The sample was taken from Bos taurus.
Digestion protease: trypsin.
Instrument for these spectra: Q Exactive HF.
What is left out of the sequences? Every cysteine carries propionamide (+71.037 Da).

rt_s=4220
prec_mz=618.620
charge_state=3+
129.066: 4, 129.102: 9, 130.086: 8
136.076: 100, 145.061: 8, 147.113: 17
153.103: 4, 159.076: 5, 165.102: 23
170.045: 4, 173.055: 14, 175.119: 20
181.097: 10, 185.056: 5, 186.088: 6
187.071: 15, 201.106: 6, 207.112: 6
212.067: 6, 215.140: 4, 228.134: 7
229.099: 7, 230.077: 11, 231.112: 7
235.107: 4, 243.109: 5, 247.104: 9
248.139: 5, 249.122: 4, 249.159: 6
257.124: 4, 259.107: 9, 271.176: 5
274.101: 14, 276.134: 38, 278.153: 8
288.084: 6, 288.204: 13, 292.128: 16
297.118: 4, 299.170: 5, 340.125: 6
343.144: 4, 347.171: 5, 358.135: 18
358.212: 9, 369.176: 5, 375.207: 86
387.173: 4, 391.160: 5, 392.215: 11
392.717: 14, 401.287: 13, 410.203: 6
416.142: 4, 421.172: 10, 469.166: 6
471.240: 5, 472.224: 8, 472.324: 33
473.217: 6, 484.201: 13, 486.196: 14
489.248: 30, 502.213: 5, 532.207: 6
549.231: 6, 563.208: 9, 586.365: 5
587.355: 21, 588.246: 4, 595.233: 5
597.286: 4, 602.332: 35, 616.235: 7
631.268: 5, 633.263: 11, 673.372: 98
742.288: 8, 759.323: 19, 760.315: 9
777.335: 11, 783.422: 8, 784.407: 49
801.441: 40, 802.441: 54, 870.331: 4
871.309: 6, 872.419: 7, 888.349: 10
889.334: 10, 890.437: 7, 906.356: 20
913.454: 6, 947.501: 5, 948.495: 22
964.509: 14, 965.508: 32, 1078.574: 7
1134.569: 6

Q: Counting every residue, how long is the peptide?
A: The peptide is 17 residues long.

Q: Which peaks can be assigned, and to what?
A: [(147.113, "y1 +K"), (278.153, "y2 +M"), (375.207, "y3 +P"), (489.248, "y4 +N"), (602.332, "y5 +L"), (673.372, "y6 +A"), (948.495, "y8 +FQ"), (1134.569, "y10 +GE"), (173.055, "b2 +DG"), (230.077, "b3 +G"), (358.135, "b4 +Q"), (486.196, "b5 +Q"), (633.263, "b6 +F"), (906.356, "b9 +SGE"), (129.102, "y1-18"), (130.086, "y1-17"), (471.240, "y4-18"), (472.224, "y4-17"), (784.407, "y7-17"), (212.067, "b3-18"), (340.125, "b4-18"), (469.166, "b5-17"), (616.235, "b6-17"), (888.349, "b9-18"), (889.334, "b9-17"), (145.061, "a2"), (159.076, "int(GE-28)"), (186.088, "int(GQ)"), (187.071, "int(GE)"), (201.106, "int(PM-28)"), (207.112, "int(FS-28)"), (228.134, "int(LN)"), (229.099, "int(PM)"), (235.107, "int(FS)"), (243.109, "int(GGQ)"), (248.139, "int(QF-28)"), (257.124, "int(QQ)"), (274.101, "int(SGE)"), (276.134, "int(QF)"), (292.128, "int(FSG)"), (299.170, "int(ALN)"), (343.144, "int(NPM)"), (347.171, "int(FQA)"), (421.172, "int(FSGE)")]

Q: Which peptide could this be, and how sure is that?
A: DGGQQFSGEFQALNPMK (prob. 0.99)

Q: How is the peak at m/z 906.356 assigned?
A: The peak at m/z 906.356 comes from b9, that is, the first 9 residues (DGGQQFSGE), charge 1+.